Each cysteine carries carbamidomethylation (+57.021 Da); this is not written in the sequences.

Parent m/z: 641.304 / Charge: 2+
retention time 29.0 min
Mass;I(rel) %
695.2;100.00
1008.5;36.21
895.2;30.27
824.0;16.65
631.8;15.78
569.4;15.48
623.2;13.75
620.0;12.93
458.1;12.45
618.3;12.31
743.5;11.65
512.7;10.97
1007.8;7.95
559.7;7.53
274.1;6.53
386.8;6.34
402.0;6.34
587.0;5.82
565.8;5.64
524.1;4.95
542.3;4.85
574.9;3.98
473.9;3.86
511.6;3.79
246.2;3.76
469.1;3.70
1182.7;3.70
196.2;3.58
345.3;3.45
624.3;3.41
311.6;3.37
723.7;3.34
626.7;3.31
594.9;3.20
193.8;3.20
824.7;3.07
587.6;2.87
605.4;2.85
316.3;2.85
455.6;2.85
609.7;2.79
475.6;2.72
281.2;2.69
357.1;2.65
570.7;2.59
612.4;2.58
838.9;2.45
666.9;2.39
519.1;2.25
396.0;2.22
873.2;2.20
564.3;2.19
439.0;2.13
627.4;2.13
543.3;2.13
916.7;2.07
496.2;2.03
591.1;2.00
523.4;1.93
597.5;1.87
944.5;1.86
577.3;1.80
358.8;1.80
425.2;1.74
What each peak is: 469.1 y3, 695.2 y5, 824.0 y6, 895.2 y7, 1008.5 y8, 274.1 b2, 458.1 b4
Best match: ICLAEPEM(+15.99)FR [99%]
Modified residues: oxidation on M8
Matched intensity: 45%
Cleavages seen: 5 of 9
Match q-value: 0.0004
From protein: Phosphoenolpyruvate-protein phosphotransferase (C8U37_10192, A0A2T5IR09)
Organism: Trichococcus patagoniensis
Order not shown by the fragments: I1-C2, P6-E7, M8-R10

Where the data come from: The sample was prepared from Trichococcus patagoniensis. Cells lysed by French press; 40 µg protein run briefly on SDS gel, Coomassie stained, reduced and carbamidomethylated, cut into 4 slices, in-gel trypsin digestion; nanoLC–LTQ-Orbitrap XL MS/MS. Conditions of this sample: strain: DSM 18806T; material: cells; treatment: growth at 30 °C; extract: French press lysate, in-gel tryptic digest; fraction: gel slice b. Peptides were produced with trypsin as the protease. The fragments were produced by CID. Fragment m/z values are accurate only to about 0.5.